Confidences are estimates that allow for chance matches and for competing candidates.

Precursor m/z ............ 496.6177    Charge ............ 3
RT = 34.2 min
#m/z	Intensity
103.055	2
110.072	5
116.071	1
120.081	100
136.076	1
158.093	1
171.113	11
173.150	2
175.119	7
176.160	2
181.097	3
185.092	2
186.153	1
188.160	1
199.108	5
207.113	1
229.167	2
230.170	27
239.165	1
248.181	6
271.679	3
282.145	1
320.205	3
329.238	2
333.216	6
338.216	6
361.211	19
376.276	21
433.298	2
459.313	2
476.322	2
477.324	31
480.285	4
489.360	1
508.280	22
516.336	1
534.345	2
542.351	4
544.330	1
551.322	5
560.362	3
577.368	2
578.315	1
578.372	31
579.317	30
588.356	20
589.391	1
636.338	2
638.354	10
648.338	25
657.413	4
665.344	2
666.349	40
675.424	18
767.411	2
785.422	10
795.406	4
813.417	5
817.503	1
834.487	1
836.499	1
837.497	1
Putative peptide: [TMT6plex]-MFASWLFK[TMT6plex]
Match confidence: 75%
Next best: nothing close
Fragment annotation:
* 120.081 = immonium F
* 230.170 = whole tag
* 333.216 = a1
* 361.211 = b1
* 376.276 = y1
* 480.285 = a2
* 508.280 = b2
* 551.322 = a3
* 579.317 = b3
* 638.354 = a4
* 648.338 = b4-H2O
* 666.349 = b4

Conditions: This sample is of Homo sapiens origin. Proteolysis was carried out with trypsin. Which fragmentation method? HCD.